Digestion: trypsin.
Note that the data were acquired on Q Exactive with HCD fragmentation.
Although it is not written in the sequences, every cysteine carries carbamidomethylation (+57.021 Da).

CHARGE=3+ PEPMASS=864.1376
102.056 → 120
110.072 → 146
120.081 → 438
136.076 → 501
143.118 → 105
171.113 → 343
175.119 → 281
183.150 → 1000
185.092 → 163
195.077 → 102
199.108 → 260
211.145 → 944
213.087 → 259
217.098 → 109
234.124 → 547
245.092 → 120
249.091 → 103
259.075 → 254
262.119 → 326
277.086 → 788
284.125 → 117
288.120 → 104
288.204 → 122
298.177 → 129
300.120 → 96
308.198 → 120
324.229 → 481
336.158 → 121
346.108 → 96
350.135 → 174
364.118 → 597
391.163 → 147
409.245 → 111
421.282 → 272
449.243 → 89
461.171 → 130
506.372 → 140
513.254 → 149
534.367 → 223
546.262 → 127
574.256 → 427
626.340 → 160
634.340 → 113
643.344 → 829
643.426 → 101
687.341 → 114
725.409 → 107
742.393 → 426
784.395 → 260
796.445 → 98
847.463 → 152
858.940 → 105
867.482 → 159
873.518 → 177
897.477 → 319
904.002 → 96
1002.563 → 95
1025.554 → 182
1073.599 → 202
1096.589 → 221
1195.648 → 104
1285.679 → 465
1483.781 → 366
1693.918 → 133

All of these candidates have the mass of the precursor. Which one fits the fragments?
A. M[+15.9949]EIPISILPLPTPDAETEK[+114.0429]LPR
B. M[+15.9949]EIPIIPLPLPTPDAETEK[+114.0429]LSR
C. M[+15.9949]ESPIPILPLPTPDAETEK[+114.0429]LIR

C
Matching b and y ions: 3 for A, 3 for B and 19 for C.

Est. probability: 0.90
Ion assignments: 183.150 [internal PI-CO] | 211.145 [internal PI] | 643.344 [y10++] | 277.086 [b2+] | 364.118 [b3+] | 324.229 [internal IPI] | 1285.679 [y10+] | 574.256 [b5+] | 742.393 [y12++] | 1483.781 [y12+] | 171.113 [internal PT-CO] | 897.477 [b8+] | 175.119 [y1+] | 421.282 [internal PIPI] | 784.395 [b7+] | 199.108 [internal PT] | 213.087 [b2-CH4SO+] | 259.075 [b2-H2O+] | 534.367 [internal PIPIL] | 1073.599 [y8+] | 873.518 [y6+] | 185.092 [internal SP] | 847.463 [y14++] | 1693.918 [y14+] | 461.171 [b4+] | 298.177 [internal SPI] | 546.262 [a5+] | 288.204 [y2+] | 308.198 [internal PIP] | 102.056 [immonium E] | 284.125 [internal PDA] | 634.340 [y10-H2O++] | 409.245 [internal PLPT] | 249.091 [a2+] | 643.426 [y4+] | 300.120 [b3-CH4SO+] | 346.108 [b3-H2O+] | 904.002 [y15++] | 1002.563 [y7+]